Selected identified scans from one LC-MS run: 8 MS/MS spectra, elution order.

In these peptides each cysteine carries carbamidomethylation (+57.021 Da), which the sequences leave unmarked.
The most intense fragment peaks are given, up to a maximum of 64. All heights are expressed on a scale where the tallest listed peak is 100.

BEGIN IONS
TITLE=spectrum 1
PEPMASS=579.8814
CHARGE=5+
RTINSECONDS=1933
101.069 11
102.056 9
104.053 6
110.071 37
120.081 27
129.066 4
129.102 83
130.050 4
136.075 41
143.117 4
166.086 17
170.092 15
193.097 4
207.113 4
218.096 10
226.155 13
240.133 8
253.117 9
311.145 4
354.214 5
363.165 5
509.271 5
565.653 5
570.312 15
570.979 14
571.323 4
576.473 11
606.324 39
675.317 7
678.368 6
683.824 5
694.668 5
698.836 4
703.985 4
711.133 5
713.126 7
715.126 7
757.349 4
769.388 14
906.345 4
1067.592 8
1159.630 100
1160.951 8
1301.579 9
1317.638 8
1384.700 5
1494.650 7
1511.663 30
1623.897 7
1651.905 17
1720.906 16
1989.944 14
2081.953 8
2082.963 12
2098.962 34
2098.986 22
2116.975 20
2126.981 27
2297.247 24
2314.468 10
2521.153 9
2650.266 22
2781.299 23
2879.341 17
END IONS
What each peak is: 102.06 [immonium E], 104.05 [immonium M], 110.07 [immonium H], 120.08 [immonium F], 136.08 [immonium Y], 166.09 [y1+], 218.10 [a2+], 226.16 [int(KP)], 253.12 [y2+], 354.21 [int(PKQ)], 363.17 [y3-H2O+], 509.27 [y4+], 576.47 [precursor-NH3^5], 606.32 [y5+], 769.39 [y6+], 1384.70 [b11+], 1494.65 [y12-NH3+], 1511.66 [y12+], 1989.94 [b16+], 2098.99 [y17-H2O+], 2116.98 [y17+], 2126.98 [b17+], 2650.27 [y21+], 2781.30 [y22+]
Peptide matches: {"NMKNYKGYEKKPYCNAHYPKQSF": "fairly confident"}
Monoisotopic mass: 2894.3632 Da
Order taken from the database: K3-K6, G7-K11, P12-A16, K20-Q21

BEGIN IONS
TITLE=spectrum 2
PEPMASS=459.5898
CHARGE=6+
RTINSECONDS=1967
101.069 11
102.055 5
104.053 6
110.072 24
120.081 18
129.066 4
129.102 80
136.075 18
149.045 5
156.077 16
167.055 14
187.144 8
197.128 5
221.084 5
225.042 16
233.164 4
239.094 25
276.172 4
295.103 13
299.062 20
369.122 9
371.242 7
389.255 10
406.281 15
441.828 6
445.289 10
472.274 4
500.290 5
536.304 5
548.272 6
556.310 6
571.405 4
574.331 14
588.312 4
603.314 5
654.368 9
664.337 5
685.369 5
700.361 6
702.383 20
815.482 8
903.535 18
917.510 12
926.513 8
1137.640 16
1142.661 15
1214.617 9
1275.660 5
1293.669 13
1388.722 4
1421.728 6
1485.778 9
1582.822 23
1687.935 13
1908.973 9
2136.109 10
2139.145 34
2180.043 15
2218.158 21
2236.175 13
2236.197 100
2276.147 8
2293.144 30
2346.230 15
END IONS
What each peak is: 102.06 [immonium E], 104.05 [immonium M], 120.08 [immonium F], 276.17 [b2+], 371.24 [b3-H2O+], 389.26 [b3+], 445.29 [y4+], 472.27 [y8++], 500.29 [b4-NH3+], 556.31 [y5-H2O+], 574.33 [y5+], 654.37 [b6-NH3+], 685.37 [y6-NH3+], 702.38 [y6+], 815.48 [y7+], 926.51 [y8-NH3+], 1142.66 [y10+], 1388.72 [y12+], 1485.78 [y13+], 1582.82 [y14+], 2139.15 [y19+], 2218.16 [y20-H2O+], 2236.20 [y20+], 2346.23 [y21-H2O+]
Peptide matches: {"KFLQPGSQRKPPMDAKQIQEARKA": "confident"}
Monoisotopic mass: 2751.4966 Da
Order taken from the database: K1-F2, G6-K10, M13-D14, A15-K16, A21-A24

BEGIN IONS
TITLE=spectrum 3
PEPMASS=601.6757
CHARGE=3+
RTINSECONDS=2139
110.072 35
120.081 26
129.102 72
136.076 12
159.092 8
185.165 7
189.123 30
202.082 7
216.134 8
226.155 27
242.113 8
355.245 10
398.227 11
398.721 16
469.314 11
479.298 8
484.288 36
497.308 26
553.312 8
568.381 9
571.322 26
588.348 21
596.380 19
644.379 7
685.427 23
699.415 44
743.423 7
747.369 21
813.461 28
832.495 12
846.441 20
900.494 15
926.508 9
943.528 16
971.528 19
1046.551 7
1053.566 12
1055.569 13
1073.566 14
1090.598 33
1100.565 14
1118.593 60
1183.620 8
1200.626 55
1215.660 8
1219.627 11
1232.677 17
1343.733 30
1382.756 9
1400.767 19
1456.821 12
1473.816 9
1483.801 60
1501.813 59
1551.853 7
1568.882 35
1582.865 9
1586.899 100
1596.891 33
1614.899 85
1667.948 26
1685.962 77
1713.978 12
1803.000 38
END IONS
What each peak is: 120.08 [b2-NH3++], 189.12 [y2+], 202.08 [int(NS)], 216.13 [int(SK)], 226.16 [int(PK)], 355.25 [b3+], 398.23 [b7-H2O++], 398.72 [b7-NH3++], 484.29 [b4+], 497.31 [int(PKGTI)], 553.31 [b5-H2O+], 571.32 [b5+], 596.38 [int(PKGTIV)], 685.43 [y7+], 699.42 [b6+], 813.46 [b7+], 832.50 [y8+], 900.49 [b8+], 943.53 [a9+], 971.53 [b9+], 1090.60 [a10+], 1118.59 [b10+], 1215.66 [b11+], 1343.73 [b12+], 1382.76 [b13-H2O+], 1400.77 [b13+], 1473.82 [a14+], 1483.80 [b14-H2O+], 1501.81 [b14+], 1586.90 [a15+], 1596.89 [b15-H2O+], 1614.90 [b15+], 1685.96 [a16+], 1713.98 [b16+]
Peptide matches: {"RVVESKNSAFPKGTIVA": "confident"}
Monoisotopic mass: 1802.0050 Da
Order taken from the database: R1-V3

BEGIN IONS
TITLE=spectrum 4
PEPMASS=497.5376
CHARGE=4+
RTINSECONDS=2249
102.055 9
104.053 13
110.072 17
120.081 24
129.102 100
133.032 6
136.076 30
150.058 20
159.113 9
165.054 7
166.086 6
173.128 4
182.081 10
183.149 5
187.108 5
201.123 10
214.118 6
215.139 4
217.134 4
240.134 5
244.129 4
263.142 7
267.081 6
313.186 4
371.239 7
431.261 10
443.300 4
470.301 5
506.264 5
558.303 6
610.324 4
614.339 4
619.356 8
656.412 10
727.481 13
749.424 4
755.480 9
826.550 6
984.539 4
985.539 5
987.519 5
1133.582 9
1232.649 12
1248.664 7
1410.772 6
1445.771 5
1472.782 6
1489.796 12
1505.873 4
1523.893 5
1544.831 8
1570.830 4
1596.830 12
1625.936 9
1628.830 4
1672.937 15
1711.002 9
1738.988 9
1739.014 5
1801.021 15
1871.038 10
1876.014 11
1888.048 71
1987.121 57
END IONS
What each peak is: 102.06 [immonium E], 104.05 [immonium M], 150.06 [y1+], 159.11 [a2+], 187.11 [b2+], 263.14 [y2+], 313.19 [int(VNV)], 443.30 [b4+], 506.26 [y4+], 558.30 [y9-H2O++], 619.36 [y5+], 656.41 [b6+], 727.48 [a7+], 755.48 [b7+], 987.52 [y8-NH3+], 1133.58 [y9+], 1232.65 [y10+], 1445.77 [y12+], 1544.83 [y13+], 1672.94 [y14+], 1801.02 [y15+], 1871.04 [y16-NH3+], 1888.05 [y16+], 1987.12 [precursor+]
Peptide matches: {"VSKKVNVVEQEKIDKLM": "confident"}
Monoisotopic mass: 1986.1183 Da
Order taken from the database: E9-K12, D14-K15

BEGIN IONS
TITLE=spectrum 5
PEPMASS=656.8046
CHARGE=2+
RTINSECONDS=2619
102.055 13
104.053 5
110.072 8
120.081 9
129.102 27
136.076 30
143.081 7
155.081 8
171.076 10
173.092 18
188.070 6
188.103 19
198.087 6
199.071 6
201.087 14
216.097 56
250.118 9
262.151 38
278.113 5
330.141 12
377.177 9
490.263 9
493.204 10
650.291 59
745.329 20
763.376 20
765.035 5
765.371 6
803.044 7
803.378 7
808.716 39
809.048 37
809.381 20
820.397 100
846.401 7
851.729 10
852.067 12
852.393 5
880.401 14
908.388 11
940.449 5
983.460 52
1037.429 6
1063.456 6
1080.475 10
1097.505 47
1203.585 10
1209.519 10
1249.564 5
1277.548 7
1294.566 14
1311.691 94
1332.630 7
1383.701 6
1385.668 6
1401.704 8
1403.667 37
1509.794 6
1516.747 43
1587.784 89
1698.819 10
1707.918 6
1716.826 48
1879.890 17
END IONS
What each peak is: 136.08 [immonium Y], 188.10 [a2+], 198.09 [b2-H2O+], 199.07 [b2-NH3+], 216.10 [b2+], 262.15 [y2+], 330.14 [b3+], 377.18 [y3+], 490.26 [y4+], 493.20 [b4+], 650.29 [y5+], 763.38 [y6+], 803.38 [y7-NH3+], 820.40 [y7+], 983.46 [y8+], 1080.48 [y9-NH3+], 1097.51 [y9+]
Peptide matches: {"NTNYGICLDSR": "fairly confident"}
Monoisotopic mass: 1311.5877 Da
Order taken from the database: N1-T2, S10-R11

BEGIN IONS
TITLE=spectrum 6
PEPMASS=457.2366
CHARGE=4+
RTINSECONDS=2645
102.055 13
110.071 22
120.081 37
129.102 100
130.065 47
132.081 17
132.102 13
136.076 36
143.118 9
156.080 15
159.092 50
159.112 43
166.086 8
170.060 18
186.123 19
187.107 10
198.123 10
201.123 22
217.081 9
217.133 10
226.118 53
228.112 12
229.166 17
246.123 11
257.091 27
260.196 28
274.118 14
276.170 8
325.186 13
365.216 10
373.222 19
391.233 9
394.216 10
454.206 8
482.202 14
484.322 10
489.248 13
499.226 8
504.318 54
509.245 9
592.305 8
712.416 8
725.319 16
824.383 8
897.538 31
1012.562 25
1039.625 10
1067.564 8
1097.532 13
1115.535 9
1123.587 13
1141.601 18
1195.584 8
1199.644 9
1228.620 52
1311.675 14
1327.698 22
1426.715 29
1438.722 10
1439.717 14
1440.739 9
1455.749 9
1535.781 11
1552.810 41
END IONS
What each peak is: 102.06 [immonium E], 110.07 [immonium H], 120.08 [immonium F], 132.10 [y1+], 159.09 [immonium W], 246.12 [a2+], 260.20 [y2+], 274.12 [b2+], 325.19 [int(PQV)], 373.22 [int(PFK)], 394.22 [int(GKAH)], 482.20 [b4-NH3+], 499.23 [b4+], 504.32 [y4+], 712.42 [y6+], 897.54 [y8+], 1012.56 [y9+], 1123.59 [y10-H2O+], 1141.60 [y10+], 1228.62 [y11+], 1327.70 [y12+], 1438.72 [y13-NH3+], 1439.72 [y13-NH3+ isotope], 1455.75 [y13+], 1535.78 [y14-NH3+], 1552.81 [y14+]
Peptide matches: {"WSPQVSEDGKAHPFKI": "confident"}
Monoisotopic mass: 1824.9159 Da
Order taken from the database: W1-S2, G9-K10, A11-H12, P13-F14

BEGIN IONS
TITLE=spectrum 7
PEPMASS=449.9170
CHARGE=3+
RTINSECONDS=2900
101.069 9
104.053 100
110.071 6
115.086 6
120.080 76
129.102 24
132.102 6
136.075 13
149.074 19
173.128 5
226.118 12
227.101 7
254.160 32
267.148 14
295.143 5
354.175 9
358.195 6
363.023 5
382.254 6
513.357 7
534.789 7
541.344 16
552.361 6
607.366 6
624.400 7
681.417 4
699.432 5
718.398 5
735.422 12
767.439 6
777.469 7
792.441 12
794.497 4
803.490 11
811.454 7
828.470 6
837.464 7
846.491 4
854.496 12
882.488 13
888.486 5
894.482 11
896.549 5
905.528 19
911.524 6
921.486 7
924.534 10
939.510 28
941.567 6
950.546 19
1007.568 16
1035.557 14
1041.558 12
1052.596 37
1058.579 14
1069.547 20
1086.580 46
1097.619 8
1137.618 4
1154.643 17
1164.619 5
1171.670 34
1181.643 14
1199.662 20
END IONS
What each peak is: 104.05 [immonium M], 120.08 [immonium F], 149.07 [y1+], 226.12 [int(PQ)], 254.16 [b2+], 267.15 [int(FF-CO)], 295.14 [int(FF)], 354.18 [int(PQQ)], 382.25 [b3+], 534.79 [b9-H2O++], 607.37 [b5+], 718.40 [b6-NH3+], 735.42 [b6+], 854.50 [a7+], 882.49 [b7+], 1058.58 [a9+], 1069.55 [b9-NH3+], 1086.58 [b9+], 1171.67 [a10+], 1181.64 [b10-H2O+], 1199.66 [b10+]
Peptide matches: {"RPKPQQFFGLM-[Amidated]": "fairly confident"}
Monoisotopic mass: 1346.7281 Da
Order taken from the database: R1-P2, P4-Q5, F8-G9

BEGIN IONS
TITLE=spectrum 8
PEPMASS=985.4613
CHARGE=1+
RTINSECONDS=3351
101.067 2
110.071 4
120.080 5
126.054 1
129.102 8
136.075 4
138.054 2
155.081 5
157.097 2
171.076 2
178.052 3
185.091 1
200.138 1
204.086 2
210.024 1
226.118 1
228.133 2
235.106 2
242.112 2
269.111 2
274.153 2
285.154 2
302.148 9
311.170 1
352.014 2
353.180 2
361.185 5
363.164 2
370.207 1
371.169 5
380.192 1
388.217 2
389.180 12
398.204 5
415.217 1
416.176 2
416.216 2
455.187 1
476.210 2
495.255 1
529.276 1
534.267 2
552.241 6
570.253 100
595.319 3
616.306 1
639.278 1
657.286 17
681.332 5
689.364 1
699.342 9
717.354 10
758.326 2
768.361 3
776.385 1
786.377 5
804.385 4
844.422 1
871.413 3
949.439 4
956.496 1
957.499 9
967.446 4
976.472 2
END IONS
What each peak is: 120.08 [immonium F], 136.08 [immonium Y], 155.08 [int(PG)], 157.10 [int(SP-CO)], 185.09 [int(SP)], 200.14 [a3+], 228.13 [b3+], 235.11 [int(FS)], 242.11 [int(SPG)], 269.11 [y2+], 302.15 [int(PGF)], 388.22 [a5+], 389.18 [int(SPGF)], 398.20 [b5-H2O+], 416.18 [y3+], 416.22 [b5+], 495.26 [b6-H2O+], 552.24 [y5-H2O+], 570.25 [y5+], 639.28 [y6-H2O+], 657.29 [y6+], 689.36 [a8+], 699.34 [b8-H2O+], 717.35 [b8+], 758.33 [y7+], 786.38 [b9-H2O+], 804.39 [b9+], 871.41 [y8+], 967.45 [precursor-H2O+]
Peptide matches: {"GGLTSPGFSY": "confident"}
Monoisotopic mass: 984.4553 Da
Order taken from the database: P6-G7

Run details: Species sampled: Mus musculus. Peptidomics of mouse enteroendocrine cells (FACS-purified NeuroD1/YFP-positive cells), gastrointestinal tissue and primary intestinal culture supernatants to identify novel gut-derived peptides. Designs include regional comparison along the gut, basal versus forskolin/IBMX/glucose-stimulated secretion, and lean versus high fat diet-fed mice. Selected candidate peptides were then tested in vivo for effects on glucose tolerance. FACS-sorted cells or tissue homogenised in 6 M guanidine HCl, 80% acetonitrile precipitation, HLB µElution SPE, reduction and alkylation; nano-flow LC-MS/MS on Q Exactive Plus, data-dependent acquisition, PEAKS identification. Protease treatment was omitted before the peptides were measured.